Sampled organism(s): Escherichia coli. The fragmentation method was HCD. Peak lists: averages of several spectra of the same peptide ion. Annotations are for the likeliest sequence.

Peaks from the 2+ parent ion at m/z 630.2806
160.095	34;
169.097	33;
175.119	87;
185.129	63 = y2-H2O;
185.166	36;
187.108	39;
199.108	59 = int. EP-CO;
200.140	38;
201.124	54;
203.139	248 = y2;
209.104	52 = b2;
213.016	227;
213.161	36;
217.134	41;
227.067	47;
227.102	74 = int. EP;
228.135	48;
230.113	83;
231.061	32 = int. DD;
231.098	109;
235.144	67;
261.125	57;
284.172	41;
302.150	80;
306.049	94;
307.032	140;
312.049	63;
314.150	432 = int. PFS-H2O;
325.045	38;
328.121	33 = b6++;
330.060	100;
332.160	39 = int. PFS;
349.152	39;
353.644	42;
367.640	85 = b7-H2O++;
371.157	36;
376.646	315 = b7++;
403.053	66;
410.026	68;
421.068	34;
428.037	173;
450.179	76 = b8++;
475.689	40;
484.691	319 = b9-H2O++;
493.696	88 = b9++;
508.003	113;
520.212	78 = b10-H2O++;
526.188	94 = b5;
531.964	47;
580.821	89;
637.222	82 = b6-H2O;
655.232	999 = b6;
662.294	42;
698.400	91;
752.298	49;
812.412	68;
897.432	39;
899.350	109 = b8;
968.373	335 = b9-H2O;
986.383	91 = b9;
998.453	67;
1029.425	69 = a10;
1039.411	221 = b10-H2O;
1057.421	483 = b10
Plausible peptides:
  HASDDEPFSALA | 99%
Modifications: none | Formula: C54H78N14O21 | Intensity explained: 62% | From protein: Elongation factor G (fusA, P0A6M8) | Protein positions: 310-321 | Order not shown by the fragments: H1-A2, S3-D5, L11-A12